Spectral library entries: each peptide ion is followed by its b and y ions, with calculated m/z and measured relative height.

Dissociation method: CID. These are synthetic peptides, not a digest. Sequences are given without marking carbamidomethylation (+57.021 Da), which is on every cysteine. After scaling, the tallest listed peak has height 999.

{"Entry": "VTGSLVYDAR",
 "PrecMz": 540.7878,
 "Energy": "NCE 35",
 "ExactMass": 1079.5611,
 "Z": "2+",
 "moz": [175.119, 201.123, 246.156, 258.145, 312.161, 345.177, 361.183, 368.703, 412.219, 440.730, 458.261, 491.254, 524.246, 557.329, 623.315, 720.393, 736.399, 823.431, 835.420, 880.452, 906.457, 981.500],
 "y": [20, 180, 280, 30, 20, 80, 160, 30, 60, 320, 709, 290, 859, 290, 999, 80, 340, 90, 240, 979, 20, 90],
 "ann": ["y1", "b2", "y2", "b3", "y5²⁺", "b4", "y3", "y6²⁺", "y7²⁺", "y8²⁺", "b5", "y9²⁺", "y4", "b6", "y5", "b7", "y6", "y7", "b8", "y8", "b9", "y9"]}

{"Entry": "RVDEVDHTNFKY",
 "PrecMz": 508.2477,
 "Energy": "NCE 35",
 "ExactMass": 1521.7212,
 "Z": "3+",
 "moz": [182.081, 229.126, 310.176, 371.204, 405.201, 426.204, 457.245, 462.714, 476.728, 500.246, 512.248, 533.749, 571.287, 576.770, 599.315, 607.283, 671.331, 672.335, 683.817, 714.342, 809.394, 851.401, 924.421, 952.448, 1066.491],
 "y": [270, 30, 50, 170, 200, 230, 30, 70, 140, 200, 20, 420, 70, 130, 100, 679, 999, 260, 10, 340, 30, 40, 20, 10, 20],
 "ann": ["y1", "y3²⁺", "y2", "b3", "y6²⁺", "b7²⁺", "y3", "y7²⁺", "b8²⁺", "b4", "y8²⁺", "b9²⁺", "y4", "y9²⁺", "b5", "b10²⁺", "b11²⁺", "y5", "y11²⁺", "b6", "y6", "b7", "y7", "b8", "b9"]}

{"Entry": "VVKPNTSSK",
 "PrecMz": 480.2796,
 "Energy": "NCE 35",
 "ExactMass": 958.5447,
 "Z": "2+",
 "moz": [147.113, 199.144, 234.145, 321.177, 327.239, 363.711, 381.211, 407.227, 422.225, 424.292, 430.745, 536.267, 633.320, 726.414, 761.415, 813.446, 860.484],
 "y": [10, 70, 10, 10, 10, 20, 929, 10, 20, 20, 120, 20, 999, 10, 380, 40, 10],
 "ann": ["y1", "b2", "y2", "y3", "b3", "b7²⁺", "y7²⁺", "b8²⁺", "y4", "b4", "y8²⁺", "y5", "y6", "b7", "y7", "b8", "y8"]}

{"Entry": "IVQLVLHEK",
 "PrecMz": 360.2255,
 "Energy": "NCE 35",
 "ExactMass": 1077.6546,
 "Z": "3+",
 "moz": [213.160, 263.653, 313.187, 341.218, 369.729, 413.214, 433.758, 454.302, 483.293, 526.298, 625.367, 738.451],
 "y": [391, 65, 43, 65, 87, 43, 999, 43, 956, 130, 65, 43],
 "ann": ["b2", "y4²⁺", "y5²⁺", "b3", "y6²⁺", "y3", "y7²⁺", "b4", "y8²⁺", "y4", "y5", "y6"]}